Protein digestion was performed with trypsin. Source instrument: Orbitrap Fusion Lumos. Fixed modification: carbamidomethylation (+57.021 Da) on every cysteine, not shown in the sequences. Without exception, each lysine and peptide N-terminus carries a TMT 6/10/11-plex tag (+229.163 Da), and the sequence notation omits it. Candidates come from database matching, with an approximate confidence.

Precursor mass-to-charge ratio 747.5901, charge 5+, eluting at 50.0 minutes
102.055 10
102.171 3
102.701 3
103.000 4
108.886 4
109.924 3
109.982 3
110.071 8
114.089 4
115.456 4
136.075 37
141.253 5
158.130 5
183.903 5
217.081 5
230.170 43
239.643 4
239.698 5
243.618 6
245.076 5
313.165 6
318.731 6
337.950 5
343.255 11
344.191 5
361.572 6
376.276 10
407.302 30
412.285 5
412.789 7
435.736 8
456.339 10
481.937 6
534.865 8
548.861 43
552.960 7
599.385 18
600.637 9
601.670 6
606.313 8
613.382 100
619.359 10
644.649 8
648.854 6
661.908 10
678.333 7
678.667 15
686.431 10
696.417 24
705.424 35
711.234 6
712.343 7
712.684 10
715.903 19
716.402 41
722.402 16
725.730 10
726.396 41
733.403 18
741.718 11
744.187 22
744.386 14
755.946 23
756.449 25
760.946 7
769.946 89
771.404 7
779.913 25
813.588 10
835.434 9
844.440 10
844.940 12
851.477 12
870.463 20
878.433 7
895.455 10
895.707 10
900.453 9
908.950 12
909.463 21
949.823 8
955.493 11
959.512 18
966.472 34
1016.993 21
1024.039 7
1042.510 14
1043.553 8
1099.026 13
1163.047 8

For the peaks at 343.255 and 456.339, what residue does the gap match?
The step is 113.084; leucine or isoleucine (L/I) has residue mass 113.084 and matches it.

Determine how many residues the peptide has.
It contains 24 residues.

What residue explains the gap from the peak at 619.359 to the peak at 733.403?
The distance between the peaks is 114.044, which fits the residue mass of asparagine (N), 114.043.

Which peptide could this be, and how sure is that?
LLKPGEEPSEYTDEEDTKDHNKQD
Posterior probability: 99%

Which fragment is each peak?
613.382,b7 2+
769.946,b10 2+
548.861,b6 2+
230.170,tag ion
136.075,Imm-Y
705.424,b9 2+
966.472,y12 2+
407.302,b3 2+
779.913,y9 2+
696.417,b9-H2O 2+
744.187,precursor-NH3 5+
1016.993,y13 2+
870.463,y5
959.512,b13 2+
733.403,y4
722.402,y8 2+
678.667,y13 3+ 13C
744.386,precursor-NH3 5+ 13C
844.940,y10 2+ 13C
851.477,b11 2+
908.950,y11 2+
955.493,b19 3+
343.255,b1
456.339,b2
102.055,Imm-E
844.440,y10 2+
619.359,y3
661.908,b8 2+
900.453,y11-NH3 2+
835.434,y10-H2O 2+
435.736,y5 2+
1163.047,y15 2+
606.313,y11 3+
110.071,Imm-H
644.649,y12 3+
760.946,b10-H2O 2+
771.404,y9-NH3 2+
1024.039,b14 2+
678.333,y13 3+
481.937,y8 3+
217.081,int(SE)
245.076,y2-NH3

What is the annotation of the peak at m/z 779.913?
m/z 779.913, ion y9 2+, the last 9 residues (DTKDHNKQD), charge 2+.

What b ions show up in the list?
b1, b2, b3, b6, b7, b8, b9, b10, b11, b13, b14 and b19.